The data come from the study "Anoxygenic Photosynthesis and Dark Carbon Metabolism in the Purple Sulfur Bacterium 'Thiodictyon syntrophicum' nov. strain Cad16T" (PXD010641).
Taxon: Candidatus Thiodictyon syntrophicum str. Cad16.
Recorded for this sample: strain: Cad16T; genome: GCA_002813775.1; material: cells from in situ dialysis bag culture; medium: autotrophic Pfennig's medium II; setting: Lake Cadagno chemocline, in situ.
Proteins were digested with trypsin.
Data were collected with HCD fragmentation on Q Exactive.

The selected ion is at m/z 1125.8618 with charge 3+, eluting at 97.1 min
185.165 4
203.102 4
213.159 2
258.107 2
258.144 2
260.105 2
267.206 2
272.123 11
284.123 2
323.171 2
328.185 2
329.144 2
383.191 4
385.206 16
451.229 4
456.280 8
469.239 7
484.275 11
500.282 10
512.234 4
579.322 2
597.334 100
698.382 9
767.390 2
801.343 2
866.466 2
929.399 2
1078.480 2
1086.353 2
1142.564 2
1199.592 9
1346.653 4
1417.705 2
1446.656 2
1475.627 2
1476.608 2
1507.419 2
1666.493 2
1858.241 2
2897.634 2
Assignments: 500.282 [y4] | 597.334 [y5] | 698.382 [y6] | 1142.564 [y10] | 1199.592 [y11] | 1346.653 [y12] | 1417.705 [y13] | 1446.656 [y27^2+] | 213.159 [b2] | 328.185 [b3] | 385.206 [b4] | 484.275 [b5] | 767.390 [b8] | 866.466 [b9] | 258.144 [y2-17] | 185.165 [a2] | 456.280 [a5] | 258.107 [int QE] | 260.105 [int MQ] | 272.123 [int VDG] | 284.123 [int PGE] | 323.171 [int PPQ] | 329.144 [int QEA] | 383.191 [int VPGE] | 451.229 [int PPQQ] | 512.234 [int PGEVE]
Rank 1: LVDGVPGEVESAMQSAMQEAFGSEDLTPPQQK
Match confidence: strong, 90%
Modifications: none | Chemical formula: C143H227N37O53S2 | Calculated monoisotopic mass: 3374.5646 Da | Precursor error: -0.3 ppm | Share of listed intensity explained: 87% | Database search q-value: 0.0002 | Protein's organism: Candidatus Thiodictyon | Measured neutral mass: 3374.564 Da